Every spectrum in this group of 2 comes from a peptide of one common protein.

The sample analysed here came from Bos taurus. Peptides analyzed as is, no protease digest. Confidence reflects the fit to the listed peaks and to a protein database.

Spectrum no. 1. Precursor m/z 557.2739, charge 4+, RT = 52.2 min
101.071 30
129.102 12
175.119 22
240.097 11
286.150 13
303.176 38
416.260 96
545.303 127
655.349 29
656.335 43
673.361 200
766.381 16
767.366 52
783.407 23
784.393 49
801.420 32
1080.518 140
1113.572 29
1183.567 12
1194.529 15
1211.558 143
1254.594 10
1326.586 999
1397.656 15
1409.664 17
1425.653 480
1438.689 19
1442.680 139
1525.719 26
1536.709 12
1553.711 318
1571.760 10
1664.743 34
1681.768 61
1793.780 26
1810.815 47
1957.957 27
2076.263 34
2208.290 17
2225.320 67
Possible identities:
#1 DFRDRVYQMDVQQELQR [0.99]
Ions assigned:
b10 1326.586
b11 1425.653
b12 1553.711
y5 673.361
b9 1211.558
b8 1080.518
y4 545.303
y3 416.260
b13 1681.768
y6-NH3 784.393
b14 1810.815
y5-NH3 656.335
y2 303.176
b13-NH3 1664.743
y6 801.420
immonium Q 101.071
y5-H2O 655.349
b14-NH3 1793.780
a12 1525.719
y6-H2O 783.407
y1 175.119
a11 1397.656
b9-NH3 1194.529
y2-NH3 286.150
a9 1183.567

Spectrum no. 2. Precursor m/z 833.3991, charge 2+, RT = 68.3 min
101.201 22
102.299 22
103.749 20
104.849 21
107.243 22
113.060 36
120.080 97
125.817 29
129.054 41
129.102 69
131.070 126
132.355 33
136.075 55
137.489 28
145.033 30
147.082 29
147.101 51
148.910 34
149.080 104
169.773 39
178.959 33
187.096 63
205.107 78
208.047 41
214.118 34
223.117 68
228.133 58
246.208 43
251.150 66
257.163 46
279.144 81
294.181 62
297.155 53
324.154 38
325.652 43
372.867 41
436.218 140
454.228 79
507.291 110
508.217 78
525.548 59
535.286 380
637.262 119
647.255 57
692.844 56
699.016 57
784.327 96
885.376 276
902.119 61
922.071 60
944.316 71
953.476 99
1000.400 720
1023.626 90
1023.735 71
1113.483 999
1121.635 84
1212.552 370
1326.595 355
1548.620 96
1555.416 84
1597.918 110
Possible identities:
#1 EPINVIDTFEMRDS [0.90]
Ions assigned:
y9 1113.483
y8 1000.400
b5-H2O 535.286
y10 1212.552
y11 1326.595
y7 885.376
b4-H2O 436.218
y5 637.262
immonium F 120.080
y6 784.327
b4 454.228
y4 508.217
IN internal 228.133
NV internal 214.118

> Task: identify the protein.
Apolipoprotein B (APOB, E1BNR0).